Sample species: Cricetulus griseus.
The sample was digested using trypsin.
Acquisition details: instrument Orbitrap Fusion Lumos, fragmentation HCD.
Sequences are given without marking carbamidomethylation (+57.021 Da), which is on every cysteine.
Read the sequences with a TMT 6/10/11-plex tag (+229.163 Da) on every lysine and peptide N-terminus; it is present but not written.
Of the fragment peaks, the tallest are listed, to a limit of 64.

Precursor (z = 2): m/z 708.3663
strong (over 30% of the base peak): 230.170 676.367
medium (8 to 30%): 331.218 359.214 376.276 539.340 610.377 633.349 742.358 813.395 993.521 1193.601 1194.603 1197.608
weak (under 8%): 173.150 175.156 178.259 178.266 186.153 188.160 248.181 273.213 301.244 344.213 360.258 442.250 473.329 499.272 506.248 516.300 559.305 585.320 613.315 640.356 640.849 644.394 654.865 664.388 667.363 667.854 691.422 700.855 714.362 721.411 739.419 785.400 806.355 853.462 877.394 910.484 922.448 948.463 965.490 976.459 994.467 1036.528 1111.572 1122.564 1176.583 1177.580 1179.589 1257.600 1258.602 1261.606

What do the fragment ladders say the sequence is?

For the precursor at m/z 708.3663 in charge state 2+, the neutral mass is 1414.718 Da.

y ladder, starting at 19.018 for water plus a proton, read from the C-terminus:
y1 376.276: +357.258 = K(+229.16)
y2 539.340: +163.064 = Y
y3 610.377: +71.037 = A
y4 739.419: +129.042 = E
y5 853.462: +114.043 = N
y6 910.484: +57.022 = G
Going from the last y ion to the whole peptide (MH+): 505.24 = a mass that would fit E + M(+15.99), after taking off the terminal +229.16

b series read N-terminus first; origin at a proton (1.007):
b1 359.214: +358.207 = E with the terminal +229.16
b2 506.248: +147.034 = M(+15.99)
b? 806.355: +300.107 = a mass that would fit H + Y, or N + W
b? 877.394: +71.039 = A
Whole peptide (MH+, less water) minus the last b ion: 520.32 = a mass that would fit K(+229.16) + Y

Matched to EM(+15.99)GNEAYK, 1414.717 Da calc.

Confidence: 0.99
Peak assignments: whole tag at 230.170 | a1 at 331.218 | b1 at 359.214 | y1 at 376.276 | b2-CH4SO at 442.250 | b3-CH4SO at 499.272 | b2 at 506.248 | y2 at 539.340 | y3 at 610.377 | b4-CH4SO at 613.315 | p-CH4SO²⁺ at 676.367 | y4-H2O at 721.411 | y4 at 739.419 | b5-CH4SO at 742.358 | b5 at 806.355 | b6-CH4SO at 813.395 | y5 at 853.462 | b6 at 877.394 | y6 at 910.484 | b7-CH4SO at 976.459 | y7-CH4SO at 993.521